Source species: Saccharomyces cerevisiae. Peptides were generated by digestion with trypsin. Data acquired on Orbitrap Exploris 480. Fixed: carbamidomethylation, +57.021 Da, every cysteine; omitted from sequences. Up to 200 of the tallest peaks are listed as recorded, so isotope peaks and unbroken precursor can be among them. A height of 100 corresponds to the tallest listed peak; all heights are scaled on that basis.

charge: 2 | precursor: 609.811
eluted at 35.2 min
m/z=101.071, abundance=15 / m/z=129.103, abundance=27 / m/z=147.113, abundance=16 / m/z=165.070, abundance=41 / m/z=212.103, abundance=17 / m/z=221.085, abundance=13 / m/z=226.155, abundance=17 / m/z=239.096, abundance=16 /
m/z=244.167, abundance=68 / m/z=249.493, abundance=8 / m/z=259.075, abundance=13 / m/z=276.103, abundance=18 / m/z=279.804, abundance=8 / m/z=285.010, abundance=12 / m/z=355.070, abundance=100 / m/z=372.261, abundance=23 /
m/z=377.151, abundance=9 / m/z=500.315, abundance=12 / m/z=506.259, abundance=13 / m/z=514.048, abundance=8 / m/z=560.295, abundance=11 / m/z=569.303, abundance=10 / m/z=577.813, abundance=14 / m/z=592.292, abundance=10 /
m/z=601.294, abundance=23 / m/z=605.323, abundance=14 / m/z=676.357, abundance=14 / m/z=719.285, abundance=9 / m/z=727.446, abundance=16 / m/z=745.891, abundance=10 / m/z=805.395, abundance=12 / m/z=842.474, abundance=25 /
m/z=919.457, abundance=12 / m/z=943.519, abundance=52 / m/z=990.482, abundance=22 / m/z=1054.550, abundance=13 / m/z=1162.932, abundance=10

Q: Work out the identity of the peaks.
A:
101.071: imm. Q
129.103: y1-H2O
147.113: y1
212.103: b2-CH4SO
226.155: y2-H2O
244.167: y2
259.075: b2-NH3
276.103: b2
372.261: y3
377.151: b3
500.315: y4
577.813: precursor-CH4SO++
601.294: precursor-NH3++
727.446: y6
842.474: y7
943.519: y8
1054.550: y9-NH3

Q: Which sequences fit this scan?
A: {"M[Oxidation]QTDNLQKPK": "99%"}

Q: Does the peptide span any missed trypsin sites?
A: None present.